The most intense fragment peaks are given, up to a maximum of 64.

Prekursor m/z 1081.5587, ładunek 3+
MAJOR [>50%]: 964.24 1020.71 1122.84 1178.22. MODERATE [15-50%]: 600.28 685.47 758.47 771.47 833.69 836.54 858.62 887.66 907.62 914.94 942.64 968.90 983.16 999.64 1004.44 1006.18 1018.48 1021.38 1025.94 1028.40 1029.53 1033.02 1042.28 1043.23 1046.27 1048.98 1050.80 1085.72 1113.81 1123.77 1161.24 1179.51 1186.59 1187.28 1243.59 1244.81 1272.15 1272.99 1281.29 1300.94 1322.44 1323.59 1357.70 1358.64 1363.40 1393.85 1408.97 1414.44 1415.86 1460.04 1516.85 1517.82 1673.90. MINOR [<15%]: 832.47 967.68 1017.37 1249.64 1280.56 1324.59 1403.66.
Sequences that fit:
1. [Delta:H(2)C(2)]-LADNC[Carbamidomethyl]TGLQGFLVYHAVGGGTGSGLGALLLER 0.85
Modifications: an acetaldehyde adduct on the N-terminus and carbamidomethylation on C5; Precursor error: -0.3 ppm; Intensity explained: 41%; Neutral mass: 3241.654 Da; Order not fixed by the main ion series: L1-A2, D3-C5, L8-Q9, G10-F11, Y14-H15, A16-V17, G20-T21, S23-L25, G26-R32
Fragment assignments:
771.47: y7
1028.40: y10
1085.72: y11
1243.59: y13
1357.70: y15
914.94: y19++
964.24: y20++
1020.71: y21++
1122.84: y23++
1272.15: y26++
1322.44: y27++
1516.85: y30++
600.28: b5
758.47: b7
999.64: b9
858.62: b15++
1186.59: y12 or y24++
1300.94: b27++ or y14
1029.53: y10 13C
1358.64: y15 13C

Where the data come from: Organism(s): Trypanosoma cruzi Dm28c. The study looks for protein interactors of the mRNA export factors TcSub2 and TceIF4AIII in Trypanosoma cruzi, to find new parts of the trypanosome mRNA maturation and export machinery. Each bait purification is paired with a wild-type control purification. Experimental condition: strain: Dm28c; genotype: wild type. The digesting enzyme was trypsin. The spectra were recorded on LTQ Orbitrap XL ETD. Fragment m/z values are accurate only to about 0.5.